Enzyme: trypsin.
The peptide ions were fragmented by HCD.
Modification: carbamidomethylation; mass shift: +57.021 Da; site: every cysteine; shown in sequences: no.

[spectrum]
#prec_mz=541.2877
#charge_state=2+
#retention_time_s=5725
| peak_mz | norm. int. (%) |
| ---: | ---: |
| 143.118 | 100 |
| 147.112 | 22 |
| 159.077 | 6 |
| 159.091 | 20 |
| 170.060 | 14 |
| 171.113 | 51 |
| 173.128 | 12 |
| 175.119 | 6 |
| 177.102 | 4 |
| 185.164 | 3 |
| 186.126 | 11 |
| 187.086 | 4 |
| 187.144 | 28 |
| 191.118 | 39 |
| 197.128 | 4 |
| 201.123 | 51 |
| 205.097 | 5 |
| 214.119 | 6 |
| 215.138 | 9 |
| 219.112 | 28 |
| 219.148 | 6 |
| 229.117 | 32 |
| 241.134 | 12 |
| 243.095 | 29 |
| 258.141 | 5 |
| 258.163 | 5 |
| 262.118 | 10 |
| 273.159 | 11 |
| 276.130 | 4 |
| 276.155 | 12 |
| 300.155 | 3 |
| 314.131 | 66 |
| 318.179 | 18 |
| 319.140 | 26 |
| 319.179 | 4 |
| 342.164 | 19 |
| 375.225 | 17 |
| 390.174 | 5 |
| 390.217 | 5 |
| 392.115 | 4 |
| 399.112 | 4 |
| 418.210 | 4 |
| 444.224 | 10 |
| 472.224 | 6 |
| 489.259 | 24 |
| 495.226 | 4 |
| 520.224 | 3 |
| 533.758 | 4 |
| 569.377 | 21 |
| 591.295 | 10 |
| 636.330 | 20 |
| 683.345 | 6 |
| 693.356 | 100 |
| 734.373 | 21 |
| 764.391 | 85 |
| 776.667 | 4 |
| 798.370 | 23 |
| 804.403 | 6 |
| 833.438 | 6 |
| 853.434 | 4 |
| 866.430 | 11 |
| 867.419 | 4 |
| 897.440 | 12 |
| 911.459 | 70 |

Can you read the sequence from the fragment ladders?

Neutral precursor mass: 1080.561 Da, from m/z 541.2877 at charge 2+.

With water plus a proton (19.018) as the starting point, the y ladder from the C-terminus reads:
y1 147.112: +128.094 = K
y2 276.155: +129.043 = E
y3 375.225: +99.070 = V
y4 489.259: +114.034 = N
y5 636.330: +147.071 = F
y6 693.356: +57.026 = G
y7 764.391: +71.035 = A
y8 911.459: +147.068 = F
The last y ion falls 170.11 short of MH+, which corresponds to a mass that would fit A + V, or G + L/I

b series, read from the N-terminus, starting from a proton (1.007):
b2 171.113: +170.106 = a mass that would fit A + V, or G + L/I
b3 318.179: +147.066 = F

Sequence with mass gaps: <170.106>FAGFNVEK.

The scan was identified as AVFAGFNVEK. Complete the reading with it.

- AV: calculated 170.106, observed 170.106
Calculated mass 1080.560 Da; observed 1080.561 Da.

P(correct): 99%
Peak annotations: a2 = 143.118; y1 = 147.112; b2 = 171.113; internal GF-CO = 177.102; internal FA-CO = 191.118; internal VE-CO = 201.123; internal GF = 205.097; internal NV = 214.119; internal FA = 219.112; internal VE = 229.117; y2-H2O = 258.141; internal FN = 262.118; y2 = 276.155; b3 = 318.179; internal GFN = 319.140; y3 = 375.225; internal AGFN = 390.174; internal GFNV = 418.210; y4 = 489.259; y5 = 636.330; y6 = 693.356; y7 = 764.391; y8 = 911.459